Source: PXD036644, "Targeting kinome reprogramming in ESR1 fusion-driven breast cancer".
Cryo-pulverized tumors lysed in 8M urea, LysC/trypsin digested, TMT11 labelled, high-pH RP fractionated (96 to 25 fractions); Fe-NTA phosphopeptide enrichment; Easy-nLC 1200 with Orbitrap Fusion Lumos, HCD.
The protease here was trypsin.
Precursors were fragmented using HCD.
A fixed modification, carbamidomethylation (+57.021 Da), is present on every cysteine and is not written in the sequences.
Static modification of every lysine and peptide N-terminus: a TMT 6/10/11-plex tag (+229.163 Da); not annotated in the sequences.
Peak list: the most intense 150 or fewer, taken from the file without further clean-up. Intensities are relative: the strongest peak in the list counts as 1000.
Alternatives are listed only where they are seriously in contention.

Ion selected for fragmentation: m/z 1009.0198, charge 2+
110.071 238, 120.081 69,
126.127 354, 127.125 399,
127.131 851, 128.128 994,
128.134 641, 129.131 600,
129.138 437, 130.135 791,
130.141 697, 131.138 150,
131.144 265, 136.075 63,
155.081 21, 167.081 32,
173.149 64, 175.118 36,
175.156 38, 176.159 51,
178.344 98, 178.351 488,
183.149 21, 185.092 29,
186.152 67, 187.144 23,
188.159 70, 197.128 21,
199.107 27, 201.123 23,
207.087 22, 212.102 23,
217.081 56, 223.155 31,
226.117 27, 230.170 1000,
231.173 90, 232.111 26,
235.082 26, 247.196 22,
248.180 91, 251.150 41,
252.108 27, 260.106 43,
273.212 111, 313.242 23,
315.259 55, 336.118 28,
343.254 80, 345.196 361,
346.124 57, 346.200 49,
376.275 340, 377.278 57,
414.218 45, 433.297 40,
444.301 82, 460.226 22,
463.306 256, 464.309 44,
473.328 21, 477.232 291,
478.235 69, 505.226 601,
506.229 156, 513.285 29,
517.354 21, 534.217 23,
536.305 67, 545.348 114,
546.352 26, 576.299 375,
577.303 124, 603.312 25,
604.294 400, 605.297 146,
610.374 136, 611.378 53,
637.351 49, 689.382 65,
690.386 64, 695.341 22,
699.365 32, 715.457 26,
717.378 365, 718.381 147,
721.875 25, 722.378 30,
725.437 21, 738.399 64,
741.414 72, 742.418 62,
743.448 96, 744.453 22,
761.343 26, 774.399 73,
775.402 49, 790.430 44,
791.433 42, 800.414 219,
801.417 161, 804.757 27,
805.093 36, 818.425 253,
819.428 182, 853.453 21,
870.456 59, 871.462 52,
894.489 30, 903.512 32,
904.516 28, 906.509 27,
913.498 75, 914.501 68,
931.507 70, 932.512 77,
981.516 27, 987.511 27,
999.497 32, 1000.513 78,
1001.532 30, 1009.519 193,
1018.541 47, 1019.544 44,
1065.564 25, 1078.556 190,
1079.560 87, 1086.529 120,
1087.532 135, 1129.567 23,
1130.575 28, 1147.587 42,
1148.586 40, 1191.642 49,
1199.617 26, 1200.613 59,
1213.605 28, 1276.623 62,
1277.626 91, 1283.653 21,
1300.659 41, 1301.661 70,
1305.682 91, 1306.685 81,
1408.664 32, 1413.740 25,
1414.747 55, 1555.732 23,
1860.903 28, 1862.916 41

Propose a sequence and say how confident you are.
1. DCVLTISEEMFSK: secure, 99%

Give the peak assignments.
- Imm-F, 120.081
- reporter, 126.127
- reporter, 127.125
- reporter, 127.131
- reporter, 128.128
- reporter, 128.134
- reporter, 129.131
- reporter, 129.138
- reporter, 130.135
- reporter, 130.141
- reporter, 131.138
- reporter, 131.144
- int. IS, 201.123
- int. SE, 217.081
- intact tag, 230.170
- intact tag isotope, 231.173
- int. CV-CO, 232.111
- int. CV, 260.106
- b1, 345.196
- int. SEE, 346.124
- b1 isotope, 346.200
- y1, 376.275
- y1 isotope, 377.278
- y2, 463.306
- y2 isotope, 464.309
- a2, 477.232
- a2 isotope, 478.235
- b2, 505.226
- b2 isotope, 506.229
- a3, 576.299
- a3 isotope, 577.303
- b3, 604.294
- b3 isotope, 605.297
- y3, 610.374
- y3 isotope, 611.378
- a4, 689.382
- b4-H2O, 699.365
- b4, 717.378
- b4 isotope, 718.381
- y4, 741.414
- y4 isotope, 742.418
- a5, 790.430
- a5 isotope, 791.433
- b5-H2O, 800.414
- b5-H2O isotope, 801.417
- b5, 818.425
- b5 isotope, 819.428
- y5, 870.456
- y5 isotope, 871.462
- a6, 903.512
- a6 isotope, 904.516
- b6-H2O, 913.498
- b6-H2O isotope, 914.501
- b6, 931.507
- b6 isotope, 932.512
- y6, 999.497
- precursor-NH3 2+, 1000.513
- b7, 1018.541
- b7 isotope, 1019.544
- y7, 1086.529
- y7 isotope, 1087.532
- b8-H2O, 1129.567
- b8-H2O isotope, 1130.575
- b8, 1147.587
- b8 isotope, 1148.586
- y8, 1199.617
- b9, 1276.623
- b9 isotope, 1277.626
- y9, 1300.659
- y10, 1413.740

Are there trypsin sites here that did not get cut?
Zero missed sites.

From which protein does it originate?
A-kinase anchor protein 9 (AKAP9, Q99996, Homo sapiens), residues 1543 to 1555.

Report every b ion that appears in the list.
b1, b2, b3, b4, b5, b6, b7, b8 and b9.